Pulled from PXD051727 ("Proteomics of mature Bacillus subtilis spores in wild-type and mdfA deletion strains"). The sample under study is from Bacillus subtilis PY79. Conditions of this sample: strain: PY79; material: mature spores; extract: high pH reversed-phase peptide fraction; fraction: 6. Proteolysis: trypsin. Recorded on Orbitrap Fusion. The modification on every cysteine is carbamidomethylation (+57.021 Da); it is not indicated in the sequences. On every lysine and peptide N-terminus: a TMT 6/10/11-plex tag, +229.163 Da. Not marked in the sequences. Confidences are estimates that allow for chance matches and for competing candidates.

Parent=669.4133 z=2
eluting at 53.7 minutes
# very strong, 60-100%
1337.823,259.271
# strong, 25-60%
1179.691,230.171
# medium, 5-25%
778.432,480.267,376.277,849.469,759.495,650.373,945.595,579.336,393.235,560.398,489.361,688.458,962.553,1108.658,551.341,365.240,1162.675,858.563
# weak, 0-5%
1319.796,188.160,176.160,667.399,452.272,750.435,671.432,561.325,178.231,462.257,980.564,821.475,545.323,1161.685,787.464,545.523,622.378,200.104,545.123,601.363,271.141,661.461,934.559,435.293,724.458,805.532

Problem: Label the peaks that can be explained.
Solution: 230.171: cleaved tag; 271.141: internal AQA; 365.240: a1; 376.277: y1; 393.235: b1; 452.272: a2; 462.257: b2-H2O; 480.267: b2; 489.361: y2; 551.341: a3; 560.398: y3; 561.325: b3-H2O; 579.336: b3; 622.378: a4; 650.373: b4; 671.432: y4-NH3; 688.458: y4; 750.435: a5; 759.495: y5; 778.432: b5; 821.475: a6; 849.469: b6; 858.563: y6; 934.559: a7; 945.595: y7; 962.553: b7; 1337.823: p

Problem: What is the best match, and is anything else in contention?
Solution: YSVAQALK - confident, 99%

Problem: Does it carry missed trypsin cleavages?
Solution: Count: 0.

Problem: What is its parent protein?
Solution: Probable spore germination lipoprotein YlaJ (ylaJ, O07634), residues 105 to 112.

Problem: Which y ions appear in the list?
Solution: y1, y2, y3, y4, y5, y6 and y7.